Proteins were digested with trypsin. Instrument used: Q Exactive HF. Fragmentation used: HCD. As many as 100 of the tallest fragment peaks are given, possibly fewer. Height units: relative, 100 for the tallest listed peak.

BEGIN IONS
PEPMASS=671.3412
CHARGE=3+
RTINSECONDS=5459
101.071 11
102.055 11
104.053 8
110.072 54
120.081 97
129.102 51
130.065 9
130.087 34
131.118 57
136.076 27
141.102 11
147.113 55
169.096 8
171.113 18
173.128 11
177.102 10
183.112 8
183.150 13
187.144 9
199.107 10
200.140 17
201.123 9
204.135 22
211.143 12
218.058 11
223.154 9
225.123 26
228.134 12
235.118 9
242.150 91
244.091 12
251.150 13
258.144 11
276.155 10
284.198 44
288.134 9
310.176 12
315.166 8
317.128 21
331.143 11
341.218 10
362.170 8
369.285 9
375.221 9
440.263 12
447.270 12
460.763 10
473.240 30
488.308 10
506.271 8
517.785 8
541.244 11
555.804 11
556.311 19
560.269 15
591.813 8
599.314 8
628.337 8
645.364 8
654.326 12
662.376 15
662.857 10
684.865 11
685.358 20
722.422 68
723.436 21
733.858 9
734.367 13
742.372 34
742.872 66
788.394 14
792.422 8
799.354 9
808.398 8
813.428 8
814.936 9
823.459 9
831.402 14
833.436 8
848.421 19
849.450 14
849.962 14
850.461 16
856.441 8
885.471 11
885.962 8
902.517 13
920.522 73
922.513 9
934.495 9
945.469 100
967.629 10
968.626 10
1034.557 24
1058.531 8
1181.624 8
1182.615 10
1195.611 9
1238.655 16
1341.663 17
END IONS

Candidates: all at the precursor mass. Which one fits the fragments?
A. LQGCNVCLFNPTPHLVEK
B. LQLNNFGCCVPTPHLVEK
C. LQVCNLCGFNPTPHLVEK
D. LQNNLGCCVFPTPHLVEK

C: LQVCNLCGFNPTPHLVEK.

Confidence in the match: near certain
Peak annotations:
imm. F 120.081
b2 242.150
y8 920.522
y6 722.422
y1 147.113
imm. H 110.072
y1-H2O 129.102
y1-NH3 130.087
b2-NH3 225.123
y9 1034.557
int(VCN) 317.128
y12 1341.663
y11 1238.655
y8-H2O 902.517
int(PHLV) 447.270
b6-NH3 654.326
imm. Q 101.071
imm. E 102.055
b5-NH3 541.244
int(QVC) 331.143
y2-H2O 258.144
y8^2+ 460.763
y2 276.155
b3 341.218
y4 488.308
y7 823.459
y3 375.221
y10 1181.624
y9^2+ 517.785